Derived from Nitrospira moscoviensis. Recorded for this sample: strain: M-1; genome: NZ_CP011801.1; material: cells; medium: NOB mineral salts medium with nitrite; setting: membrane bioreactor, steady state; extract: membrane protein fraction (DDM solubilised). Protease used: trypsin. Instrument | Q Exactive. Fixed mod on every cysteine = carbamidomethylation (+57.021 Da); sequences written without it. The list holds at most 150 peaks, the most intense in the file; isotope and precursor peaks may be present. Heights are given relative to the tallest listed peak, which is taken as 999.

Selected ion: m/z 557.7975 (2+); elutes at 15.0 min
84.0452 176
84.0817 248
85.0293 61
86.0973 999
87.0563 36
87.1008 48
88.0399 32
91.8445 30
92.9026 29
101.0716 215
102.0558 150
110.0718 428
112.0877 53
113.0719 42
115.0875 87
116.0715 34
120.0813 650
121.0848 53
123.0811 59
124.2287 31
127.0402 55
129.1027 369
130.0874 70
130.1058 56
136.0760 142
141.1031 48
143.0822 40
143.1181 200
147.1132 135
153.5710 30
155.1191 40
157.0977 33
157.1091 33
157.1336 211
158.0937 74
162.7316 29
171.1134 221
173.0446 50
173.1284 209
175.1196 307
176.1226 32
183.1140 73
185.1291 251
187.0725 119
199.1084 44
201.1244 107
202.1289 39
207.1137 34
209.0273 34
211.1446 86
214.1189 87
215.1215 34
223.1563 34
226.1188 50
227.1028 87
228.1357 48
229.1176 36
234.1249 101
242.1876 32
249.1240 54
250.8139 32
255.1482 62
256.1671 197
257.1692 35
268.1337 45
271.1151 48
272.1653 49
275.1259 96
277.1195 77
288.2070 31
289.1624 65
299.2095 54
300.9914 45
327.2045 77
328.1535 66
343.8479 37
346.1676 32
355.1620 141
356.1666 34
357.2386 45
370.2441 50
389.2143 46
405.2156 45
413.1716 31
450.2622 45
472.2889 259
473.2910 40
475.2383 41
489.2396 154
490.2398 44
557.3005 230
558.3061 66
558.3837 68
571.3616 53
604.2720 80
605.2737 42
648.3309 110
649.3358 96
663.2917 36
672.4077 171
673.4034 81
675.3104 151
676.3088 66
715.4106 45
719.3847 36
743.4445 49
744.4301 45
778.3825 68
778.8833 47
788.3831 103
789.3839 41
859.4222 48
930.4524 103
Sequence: IAAALADAENR (confidence 99%)
PTMs: none
Cleavages seen: 8 of 10
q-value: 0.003
Cleavage: one end was not made by the enzyme
Stretches of unproven order: I1-A2, A8-E9
Annotated peaks: E-H2O immonium (84.0452) | L/I immonium (86.0973) | N immonium (87.0563) | L/I immonium isotope (87.1008) | D immonium (88.0399) | E immonium (102.0558) | R-NH3 immonium (112.0877) | y1-H2O (157.1091) | a2 (157.1336) | y1-NH3 (158.0937) | y1 (175.1196) | y1 isotope (176.1226) | b2 (185.1291) | int. AAA (214.1189) | int. AAA isotope (215.1215) | b3 (256.1671) | b3 isotope (257.1692) | y2 (289.1624) | a4 (299.2095) | b4 (327.2045) | y4 (489.2396) | y4 isotope (490.2398) | y5 (604.2720) | y5 isotope (605.2737) | y6 (675.3104) | y6 isotope (676.3088) | y7 (788.3831) | y7 isotope (789.3839) | y8 (859.4222) | y9 (930.4524)